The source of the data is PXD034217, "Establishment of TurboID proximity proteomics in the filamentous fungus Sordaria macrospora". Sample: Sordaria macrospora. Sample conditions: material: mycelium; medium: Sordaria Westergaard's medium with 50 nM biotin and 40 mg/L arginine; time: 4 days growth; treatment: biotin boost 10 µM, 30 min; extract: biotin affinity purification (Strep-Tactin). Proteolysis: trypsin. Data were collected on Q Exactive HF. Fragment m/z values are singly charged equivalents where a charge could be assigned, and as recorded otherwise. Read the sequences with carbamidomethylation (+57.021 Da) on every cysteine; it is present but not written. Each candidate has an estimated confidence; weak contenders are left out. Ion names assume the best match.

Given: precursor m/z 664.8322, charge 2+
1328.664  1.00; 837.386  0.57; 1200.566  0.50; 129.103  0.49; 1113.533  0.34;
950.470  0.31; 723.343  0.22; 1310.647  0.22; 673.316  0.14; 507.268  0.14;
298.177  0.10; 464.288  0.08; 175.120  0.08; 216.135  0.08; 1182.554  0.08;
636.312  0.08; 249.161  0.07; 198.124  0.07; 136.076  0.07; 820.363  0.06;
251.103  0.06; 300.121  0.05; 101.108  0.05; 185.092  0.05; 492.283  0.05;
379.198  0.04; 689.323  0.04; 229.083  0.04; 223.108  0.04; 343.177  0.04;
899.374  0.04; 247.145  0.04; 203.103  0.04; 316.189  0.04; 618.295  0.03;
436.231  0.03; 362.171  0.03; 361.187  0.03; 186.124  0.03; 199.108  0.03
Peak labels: y1 = 175.120 | y3 = 436.231 | y4 = 507.268 | y5 = 636.312 | y6 = 723.343 | y6++ = 362.171 | y7 = 837.386 | y8 = 950.470 | y9 = 1113.533 | y10 = 1200.566 | b2 = 216.135 | b3 = 379.198 | b4 = 492.283 | y5-H2O = 618.295 | y7-NH3 = 820.363 | y10-H2O = 1182.554 | b2-H2O = 198.124 | b2-NH3 = 199.108 | b3-H2O = 361.187 | a1 = 101.108 | a4 = 464.288 | precursor = 1328.664 | SY-CO internal = 223.108 | SY internal = 251.103 | immonium Y = 136.076
Top candidate: KSYINSEANFR, probability 99%
PTMs: none; Chemical formula: C58H89N17O19; Monoisotopic mass: 1327.6521 Da; Explained intensity: 74%; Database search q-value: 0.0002; From protein: Transaldolase (SMACR_05032, A0A8S9A325); Position in protein: 277-287; Taxon: Sordaria macrospora; Precursor neutral mass: 1327.650 Da; Order taken from the database: N9-F10